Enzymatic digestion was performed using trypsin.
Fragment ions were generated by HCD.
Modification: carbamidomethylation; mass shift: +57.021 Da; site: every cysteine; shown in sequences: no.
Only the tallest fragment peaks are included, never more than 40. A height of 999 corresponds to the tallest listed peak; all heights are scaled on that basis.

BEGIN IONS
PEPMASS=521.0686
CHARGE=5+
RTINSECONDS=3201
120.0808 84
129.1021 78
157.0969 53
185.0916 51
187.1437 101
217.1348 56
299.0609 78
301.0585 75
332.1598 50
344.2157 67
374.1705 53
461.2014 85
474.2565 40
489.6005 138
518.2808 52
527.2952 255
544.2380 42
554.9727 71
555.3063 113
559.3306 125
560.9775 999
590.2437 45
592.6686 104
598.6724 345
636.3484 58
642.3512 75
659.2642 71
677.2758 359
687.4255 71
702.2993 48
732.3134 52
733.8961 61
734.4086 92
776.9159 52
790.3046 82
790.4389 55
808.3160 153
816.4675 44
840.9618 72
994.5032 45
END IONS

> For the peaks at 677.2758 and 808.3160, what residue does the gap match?
The two peaks differ by 131.0402; this matches methionine (M), residue mass 131.0405.

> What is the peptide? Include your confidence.
SPFETDMLTLTRYVMEKGRQAK (very strong, 98%)

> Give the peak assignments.
120.0808: immonium F, 129.1021: y1-H2O, 157.0969: a2, 185.0916: b2, 332.1598: b3, 344.2157: y6^2+, 374.1705: internal-PFE, 461.2014: b4, 474.2565: y8^2+, 489.6005: y12^3+, 527.2952: y13^3+, 544.2380: b5-H2O, 559.3306: y5, 560.9775: y14^3+, 590.2437: internal-PFETD, 598.6724: y15^3+, 642.3512: y16^3+, 659.2642: b6-H2O, 677.2758: b6, 687.4255: y6, 733.8961: y12^2+, 790.3046: b7-H2O, 790.4389: y13^2+, 808.3160: b7, 816.4675: y7, 840.9618: y14^2+

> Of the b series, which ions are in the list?
b2, b3, b4, b6 and b7.

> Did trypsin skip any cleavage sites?
Missed sites: 3, after R12, K17 and R19.